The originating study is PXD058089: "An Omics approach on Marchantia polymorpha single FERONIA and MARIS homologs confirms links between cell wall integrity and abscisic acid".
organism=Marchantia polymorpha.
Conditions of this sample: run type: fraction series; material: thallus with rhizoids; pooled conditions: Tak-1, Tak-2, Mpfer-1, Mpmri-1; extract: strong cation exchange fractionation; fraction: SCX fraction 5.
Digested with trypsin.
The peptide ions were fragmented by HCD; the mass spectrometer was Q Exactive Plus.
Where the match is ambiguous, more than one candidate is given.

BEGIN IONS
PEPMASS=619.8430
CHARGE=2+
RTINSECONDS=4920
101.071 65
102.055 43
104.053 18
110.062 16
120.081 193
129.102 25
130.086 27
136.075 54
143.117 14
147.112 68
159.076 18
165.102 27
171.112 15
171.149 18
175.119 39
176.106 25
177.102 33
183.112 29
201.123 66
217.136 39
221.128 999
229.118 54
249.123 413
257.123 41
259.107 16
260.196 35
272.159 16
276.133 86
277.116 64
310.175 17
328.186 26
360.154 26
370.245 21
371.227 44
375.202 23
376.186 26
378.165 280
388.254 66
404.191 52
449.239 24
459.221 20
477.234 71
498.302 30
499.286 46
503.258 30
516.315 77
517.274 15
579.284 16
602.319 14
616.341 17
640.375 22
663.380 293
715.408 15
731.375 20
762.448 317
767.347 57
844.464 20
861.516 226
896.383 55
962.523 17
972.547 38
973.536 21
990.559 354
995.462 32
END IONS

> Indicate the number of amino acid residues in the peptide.
Residues: 10.

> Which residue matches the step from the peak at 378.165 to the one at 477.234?
Observed 99.069, residue mass 99.068, matched to valine (V).

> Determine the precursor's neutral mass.
The calculation (m/z − 1.00728) × 2 returns 1237.671 Da.

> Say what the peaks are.
147.112: y1 +K
260.196: y2 +L
388.254: y3 +Q
516.315: y4 +Q
663.380: y5 +F
762.448: y6 +V
861.516: y7 +V
990.559: y8 +E
249.123: b2 +TF
378.165: b3 +E
477.234: b4 +V
129.102: y1-H2O
130.086: y1-NH3
370.245: y3-H2O
371.227: y3-NH3
498.302: y4-H2O
499.286: y4-NH3
972.547: y8-H2O
973.536: y8-NH3
360.154: b3-H2O
459.221: b4-H2O
221.128: a2
449.239: a4
201.123: internal-EV-CO
229.118: internal-EV
257.123: internal-QQ
259.107: internal-FE-H2O
276.133: internal-FQ
277.116: internal-FE
310.175: internal-EVV-H2O
328.186: internal-EVV
375.202: internal-VFQ
376.186: internal-FEV
404.191: internal-FQQ
503.258: internal-VFQQ
517.274: internal-FQQL
101.071: imm. Q
102.055: imm. E
120.081: imm. F

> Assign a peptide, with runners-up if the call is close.
TFEVVFQQLK
Chance of being right: 0.99
Could also be: n/a

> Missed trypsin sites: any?
Zero.

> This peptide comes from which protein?
Triosephosphate isomerase (AXG93_1154s1870, A0A176WT02), residues 228 to 237.